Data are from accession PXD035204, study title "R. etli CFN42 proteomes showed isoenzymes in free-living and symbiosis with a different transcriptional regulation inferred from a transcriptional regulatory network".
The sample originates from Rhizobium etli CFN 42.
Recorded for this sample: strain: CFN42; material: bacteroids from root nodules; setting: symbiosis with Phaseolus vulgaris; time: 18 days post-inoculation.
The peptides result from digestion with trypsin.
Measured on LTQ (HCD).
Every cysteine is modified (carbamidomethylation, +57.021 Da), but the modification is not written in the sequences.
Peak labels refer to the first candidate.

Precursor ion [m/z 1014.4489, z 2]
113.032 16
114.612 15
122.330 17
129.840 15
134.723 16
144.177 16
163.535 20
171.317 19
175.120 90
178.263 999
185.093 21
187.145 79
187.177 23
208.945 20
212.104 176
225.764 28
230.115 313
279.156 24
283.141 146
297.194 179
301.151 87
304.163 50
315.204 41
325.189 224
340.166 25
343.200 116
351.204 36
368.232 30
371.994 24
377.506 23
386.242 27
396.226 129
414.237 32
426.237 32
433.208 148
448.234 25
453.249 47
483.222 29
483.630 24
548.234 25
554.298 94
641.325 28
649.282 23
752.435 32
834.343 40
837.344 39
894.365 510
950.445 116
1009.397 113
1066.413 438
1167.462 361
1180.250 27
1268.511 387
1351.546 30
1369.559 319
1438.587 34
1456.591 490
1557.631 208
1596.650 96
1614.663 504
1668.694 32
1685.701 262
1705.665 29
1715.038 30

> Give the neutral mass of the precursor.
The calculation (m/z − 1.00728) × 2 returns 2026.883 Da.

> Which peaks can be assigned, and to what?
175.120 -> y1, 304.163 -> y2, 433.208 -> y3, 548.234 -> y4, 649.282 -> y5, 837.344 -> y7, 894.365 -> y8, 1009.397 -> y9, 1066.413 -> y10, 1167.462 -> y11, 1268.511 -> y12, 1369.559 -> y13, 1456.591 -> y14, 1557.631 -> y15, 1614.663 -> y16, 1685.701 -> y17, 230.115 -> b3, 343.200 -> b4, 414.237 -> b5, 1351.546 -> y13-H2O, 1438.587 -> y14-H2O, 1596.650 -> y16-H2O, 834.343 -> y17-H2O^2, 212.104 -> b3-H2O, 325.189 -> b4-H2O, 396.226 -> b5-H2O, 453.249 -> b6-H2O, 554.298 -> b7-H2O, 641.325 -> b8-H2O, 315.204 -> a4, 386.242 -> a5

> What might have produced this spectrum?
GATIAGTSTTTGDGGMTDEER
Certainty: 99%

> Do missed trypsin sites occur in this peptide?
None.